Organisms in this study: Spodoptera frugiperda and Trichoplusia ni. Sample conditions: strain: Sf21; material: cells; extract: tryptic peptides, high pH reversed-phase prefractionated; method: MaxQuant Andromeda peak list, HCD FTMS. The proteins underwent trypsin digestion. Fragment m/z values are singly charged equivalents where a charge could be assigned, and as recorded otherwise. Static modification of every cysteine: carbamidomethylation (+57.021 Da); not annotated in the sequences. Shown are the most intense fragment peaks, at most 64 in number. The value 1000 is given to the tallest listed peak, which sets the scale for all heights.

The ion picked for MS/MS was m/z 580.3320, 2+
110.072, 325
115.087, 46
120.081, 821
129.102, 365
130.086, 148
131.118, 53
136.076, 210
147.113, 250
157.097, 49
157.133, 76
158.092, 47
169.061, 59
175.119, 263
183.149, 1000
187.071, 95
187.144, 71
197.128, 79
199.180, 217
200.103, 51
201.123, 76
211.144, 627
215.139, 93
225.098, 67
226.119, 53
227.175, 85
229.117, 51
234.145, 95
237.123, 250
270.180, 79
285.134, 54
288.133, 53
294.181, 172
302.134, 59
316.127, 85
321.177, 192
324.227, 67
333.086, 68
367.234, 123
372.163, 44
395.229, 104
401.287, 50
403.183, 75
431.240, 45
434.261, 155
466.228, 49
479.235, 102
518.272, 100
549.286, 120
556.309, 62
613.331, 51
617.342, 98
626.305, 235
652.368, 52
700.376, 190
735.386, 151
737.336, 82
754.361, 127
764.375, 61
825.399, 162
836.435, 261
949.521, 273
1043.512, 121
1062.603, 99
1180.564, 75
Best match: PLLTSVDLSSK (confident, 99%)
Chemical formula: C51H90N12O18; Calculated mass: 1158.6496 Da; Intensity explained: 41%; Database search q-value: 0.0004; Measured neutral mass: 1158.649 Da; Order taken from the database: S5-V6
Assignments:
147.113: y1
234.145: y2
321.177: y3
434.261: y4
549.286: y5
735.386: y7
836.435: y8
949.521: y9
1062.603: y10
211.144: b2
324.227: b3
129.102: y1-18
130.086: y1-17
183.149: a2
302.134: int. SVD
403.183: int. TSVD